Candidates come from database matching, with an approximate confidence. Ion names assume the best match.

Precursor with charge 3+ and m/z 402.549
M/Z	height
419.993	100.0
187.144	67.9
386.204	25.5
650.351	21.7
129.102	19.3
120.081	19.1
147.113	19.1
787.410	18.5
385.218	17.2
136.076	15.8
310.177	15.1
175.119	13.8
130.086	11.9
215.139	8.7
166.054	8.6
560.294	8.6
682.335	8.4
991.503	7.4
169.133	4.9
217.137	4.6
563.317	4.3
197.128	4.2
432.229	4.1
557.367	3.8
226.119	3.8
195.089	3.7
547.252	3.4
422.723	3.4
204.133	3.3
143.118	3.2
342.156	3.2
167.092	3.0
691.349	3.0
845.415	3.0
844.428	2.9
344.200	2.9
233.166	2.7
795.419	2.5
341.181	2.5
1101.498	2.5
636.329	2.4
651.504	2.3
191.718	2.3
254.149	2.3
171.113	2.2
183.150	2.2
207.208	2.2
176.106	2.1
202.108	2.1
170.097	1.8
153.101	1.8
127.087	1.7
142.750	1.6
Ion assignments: 147.11: y1, 310.18: y2, 563.32: y5, 650.35: y6, 787.41: y7, 844.43: y8, 422.72: y8^2, 991.50: y9, 215.14: b2, 129.10: y1-H2O, 130.09: y1-NH3, 197.13: b2-H2O, 344.20: b3-H2O, 682.34: b7-H2O, 187.14: a2, 167.09: int(GH-CO), 195.09: int(GH), 254.15: int(GPV), 341.18: int(SGPV), 342.16: int(FGH), 120.08: imm F, 136.08: imm Y
Rank 1: TLFGHSGPVYK, confident
Modifications: none
Bond coverage: 7 of 10
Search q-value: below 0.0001

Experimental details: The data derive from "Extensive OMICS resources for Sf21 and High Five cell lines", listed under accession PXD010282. The study's record names Spodoptera frugiperda and Trichoplusia ni. The protease used was trypsin. Charge deconvolution was applied to those fragments whose charge was readable.